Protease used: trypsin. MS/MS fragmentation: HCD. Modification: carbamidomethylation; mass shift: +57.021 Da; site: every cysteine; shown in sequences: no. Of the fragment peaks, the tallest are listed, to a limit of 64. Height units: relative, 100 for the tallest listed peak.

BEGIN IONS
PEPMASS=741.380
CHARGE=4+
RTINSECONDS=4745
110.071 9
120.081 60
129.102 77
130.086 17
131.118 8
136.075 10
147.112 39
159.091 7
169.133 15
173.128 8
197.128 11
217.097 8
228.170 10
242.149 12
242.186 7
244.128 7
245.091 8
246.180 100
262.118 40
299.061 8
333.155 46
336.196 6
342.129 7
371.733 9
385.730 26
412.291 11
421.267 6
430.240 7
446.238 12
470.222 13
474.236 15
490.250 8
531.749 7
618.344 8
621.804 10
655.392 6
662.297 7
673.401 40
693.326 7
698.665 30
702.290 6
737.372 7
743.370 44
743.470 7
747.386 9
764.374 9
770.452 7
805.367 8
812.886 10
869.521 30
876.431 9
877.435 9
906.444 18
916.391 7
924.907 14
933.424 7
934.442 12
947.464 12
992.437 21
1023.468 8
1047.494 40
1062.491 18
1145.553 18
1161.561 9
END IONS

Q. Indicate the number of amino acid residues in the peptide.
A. 26 residues long.

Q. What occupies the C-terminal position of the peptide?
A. Lysine, K.

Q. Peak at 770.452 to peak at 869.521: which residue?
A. The spacing of 99.069 matches valine (V), whose residue mass is 99.068.

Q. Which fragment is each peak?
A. 120.081: imm F | 129.102: y1-H2O | 130.086: y1-NH3 | 136.075: imm Y | 147.112: y1 | 169.133: int(VP-CO) | 197.128: int(VP) | 228.170: y2-H2O | 242.186: int(LK) | 244.128: int(DK) | 245.091: b2-NH3 | 246.180: y2 | 262.118: b2 | 333.155: b3 | 342.129: int(PED) | 385.730: b7²⁺ | 412.291: int(ALKV) | 446.238: b4 | 470.222: int(PEDK) | 474.236: y8²⁺ | 490.250: y4 | 531.749: y9²⁺ | 618.344: y5 | 655.392: b6-H2O | 673.401: b6 | 698.665: y18³⁺ | 747.386: y6 | 770.452: b7 | 812.886: y14²⁺ | 869.521: b8 | 876.431: y7 | 877.435: y7 iso1 | 906.444: b24³⁺ | 934.442: y16²⁺ | 947.464: y8 | 1047.494: y18²⁺ | 1062.491: y9 | 1145.553: y20²⁺ | 1161.561: y10

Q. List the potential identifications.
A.
1. FNALKVPVPEDKYTAQVDAEEKEDVK - near certain

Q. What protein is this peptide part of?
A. ATP synthase peripheral stalk subunit d, mitochondrial (ATP5PD, O75947), residues 74 to 99.

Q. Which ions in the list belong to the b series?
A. b2, b3, b4, b6, b7, b8 and b24.

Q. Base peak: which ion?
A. That peak, m/z 246.180, is y2: the last 2 residues (VK), charge 1+.